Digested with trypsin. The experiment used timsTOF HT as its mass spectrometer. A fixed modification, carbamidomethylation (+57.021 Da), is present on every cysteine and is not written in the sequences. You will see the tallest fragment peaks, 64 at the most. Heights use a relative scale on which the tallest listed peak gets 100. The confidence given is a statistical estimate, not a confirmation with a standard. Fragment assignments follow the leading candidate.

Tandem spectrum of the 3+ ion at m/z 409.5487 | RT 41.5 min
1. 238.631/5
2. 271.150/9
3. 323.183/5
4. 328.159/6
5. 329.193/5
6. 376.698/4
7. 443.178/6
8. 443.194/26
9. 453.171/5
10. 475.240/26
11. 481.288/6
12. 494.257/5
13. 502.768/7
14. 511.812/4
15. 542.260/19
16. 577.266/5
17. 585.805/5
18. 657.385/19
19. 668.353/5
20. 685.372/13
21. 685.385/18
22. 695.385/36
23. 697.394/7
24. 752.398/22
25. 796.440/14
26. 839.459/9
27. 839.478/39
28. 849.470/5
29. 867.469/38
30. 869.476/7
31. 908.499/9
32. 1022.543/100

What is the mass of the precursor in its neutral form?
Evaluating 3 × (m/z − 1.00728) gives 1225.624 Da.

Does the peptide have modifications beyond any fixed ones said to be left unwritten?
Modifications to report: none.

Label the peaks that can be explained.
mz,ion
328.16,y3
443.19,y4
542.26,y5
752.40,y7
376.70,y7 2+
908.50,y8
1022.54,y9
475.24,b4
685.37,b6
502.77,y9-H2O 2+
668.35,b6-NH3
657.39,a6
271.15,NR internal
481.29,NRPL internal

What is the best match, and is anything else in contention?
GFNRPLVDTAH
Reliability: 99%

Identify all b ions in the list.
b4 and b6.